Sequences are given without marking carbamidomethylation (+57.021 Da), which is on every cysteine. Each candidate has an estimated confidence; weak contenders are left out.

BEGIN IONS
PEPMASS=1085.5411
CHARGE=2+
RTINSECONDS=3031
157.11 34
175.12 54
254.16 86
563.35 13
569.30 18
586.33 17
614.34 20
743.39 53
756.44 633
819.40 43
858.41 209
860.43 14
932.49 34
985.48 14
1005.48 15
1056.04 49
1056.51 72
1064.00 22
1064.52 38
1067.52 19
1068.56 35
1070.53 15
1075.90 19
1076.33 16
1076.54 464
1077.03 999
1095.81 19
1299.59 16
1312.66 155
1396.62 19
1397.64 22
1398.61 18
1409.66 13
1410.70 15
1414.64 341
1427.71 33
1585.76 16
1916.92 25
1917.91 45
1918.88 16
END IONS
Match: RPVFNEDFFFDGLGPASVR
P(correct): 0.99
Modifications: none | Theoretical neutral mass: 2169.0643 Da | Precursor error: +1.5 ppm | Bonds covered: 8 of 18 | Precursor neutral mass: 2169.068 Da
Peak annotations:
157.11	y1-H2O
175.12	y1
254.16	b2
569.30	y6-NH3
586.33	y6
614.34	b5
743.39	b6
756.44	y8
858.41	b7
1005.48	b8
1076.54	precursor-H2O²⁺
1077.03	precursor-NH3²⁺
1312.66	y12
1396.62	b11-H2O
1397.64	b11-H2O M+1
1414.64	b11
1916.92	y17
1917.91	y17 M+1

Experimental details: Sample details: run type: standard. Frag. method: HCD. Material: synthetic peptides.